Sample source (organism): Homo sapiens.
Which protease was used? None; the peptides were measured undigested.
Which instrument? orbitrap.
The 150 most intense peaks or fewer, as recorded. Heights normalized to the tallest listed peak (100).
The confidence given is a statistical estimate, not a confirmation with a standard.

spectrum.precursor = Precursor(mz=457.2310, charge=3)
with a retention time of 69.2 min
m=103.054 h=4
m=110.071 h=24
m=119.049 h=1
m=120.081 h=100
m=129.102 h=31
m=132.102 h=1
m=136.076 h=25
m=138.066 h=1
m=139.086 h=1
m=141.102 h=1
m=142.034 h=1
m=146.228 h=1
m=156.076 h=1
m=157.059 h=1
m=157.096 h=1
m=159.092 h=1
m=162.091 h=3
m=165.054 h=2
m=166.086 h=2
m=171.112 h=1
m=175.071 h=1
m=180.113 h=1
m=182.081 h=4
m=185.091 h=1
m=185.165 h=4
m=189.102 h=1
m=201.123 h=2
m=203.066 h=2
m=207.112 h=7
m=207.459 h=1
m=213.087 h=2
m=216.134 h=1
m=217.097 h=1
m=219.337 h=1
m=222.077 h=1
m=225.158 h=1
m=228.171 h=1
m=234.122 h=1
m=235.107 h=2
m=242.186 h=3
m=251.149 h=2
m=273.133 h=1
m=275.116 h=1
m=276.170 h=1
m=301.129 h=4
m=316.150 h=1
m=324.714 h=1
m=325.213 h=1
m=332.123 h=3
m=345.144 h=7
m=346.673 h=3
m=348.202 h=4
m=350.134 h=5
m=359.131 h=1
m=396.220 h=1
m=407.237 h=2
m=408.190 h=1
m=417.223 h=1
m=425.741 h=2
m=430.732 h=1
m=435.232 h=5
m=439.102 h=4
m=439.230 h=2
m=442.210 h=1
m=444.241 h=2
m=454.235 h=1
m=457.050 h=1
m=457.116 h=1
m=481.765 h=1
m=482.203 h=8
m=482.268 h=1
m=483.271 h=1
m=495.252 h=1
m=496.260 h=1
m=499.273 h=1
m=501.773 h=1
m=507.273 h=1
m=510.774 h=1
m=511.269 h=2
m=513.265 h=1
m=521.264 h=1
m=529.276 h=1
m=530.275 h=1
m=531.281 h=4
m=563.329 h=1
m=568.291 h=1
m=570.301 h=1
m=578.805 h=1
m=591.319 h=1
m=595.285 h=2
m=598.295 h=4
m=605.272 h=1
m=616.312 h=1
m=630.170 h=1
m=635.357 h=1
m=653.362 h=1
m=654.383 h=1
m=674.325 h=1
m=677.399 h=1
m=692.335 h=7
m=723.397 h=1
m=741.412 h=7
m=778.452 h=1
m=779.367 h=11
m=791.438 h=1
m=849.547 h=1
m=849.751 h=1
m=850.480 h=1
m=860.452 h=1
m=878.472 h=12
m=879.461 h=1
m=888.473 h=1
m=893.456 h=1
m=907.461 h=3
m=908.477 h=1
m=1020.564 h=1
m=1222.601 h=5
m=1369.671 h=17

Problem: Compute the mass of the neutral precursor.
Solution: Take the m/z, subtract 1.00728, multiply what remains by 3, and you get 1368.671 Da.

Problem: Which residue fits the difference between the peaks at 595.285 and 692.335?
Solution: The gap equals 97.050 and corresponds to proline (P), which has a residue mass of 97.053.

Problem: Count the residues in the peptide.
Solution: Its length is 11 residues.

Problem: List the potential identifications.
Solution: FSDLKSPLHYY [99%]

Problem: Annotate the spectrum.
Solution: 182.081 y1, 345.144 y2, 482.203 y3, 595.285 y4, 692.335 y5, 346.673 y5++, 779.367 y6, 907.461 y7, 454.235 y7++, 1020.564 y8, 510.774 y8++, 568.291 y9++, 1222.601 y10, 235.107 b2, 350.134 b3, 591.319 b5, 888.473 b8, 513.265 b9++, 501.773 y8-H2O++, 217.097 b2-H2O, 332.123 b3-H2O, 207.112 a2, 1369.671 prec, 157.096 SP-CO internal, 175.071 SD-CO internal, 185.091 SP internal, 203.066 SD internal, 216.134 KS internal, 242.186 LK internal, 251.149 LH internal, 273.133 HY-CO internal, 301.129 HY internal, 316.150 SDL internal, 348.202 PLH internal, 435.232 SPLH internal, 444.241 SDLK internal, 110.071 Imm-H, 120.081 Imm-F, 136.076 Imm-Y

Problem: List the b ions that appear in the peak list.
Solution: b2, b3, b5, b8 and b9.

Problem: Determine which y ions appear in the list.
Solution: y1, y2, y3, y4, y5, y6, y7, y8, y9 and y10.

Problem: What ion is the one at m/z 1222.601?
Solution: Ion y10 is the peak at m/z 1222.601: the last 10 residues (SDLKSPLHYY), charge 1+.

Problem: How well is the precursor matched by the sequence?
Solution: The calculated value is m/z 457.2311, and the resulting error is -0.2 ppm.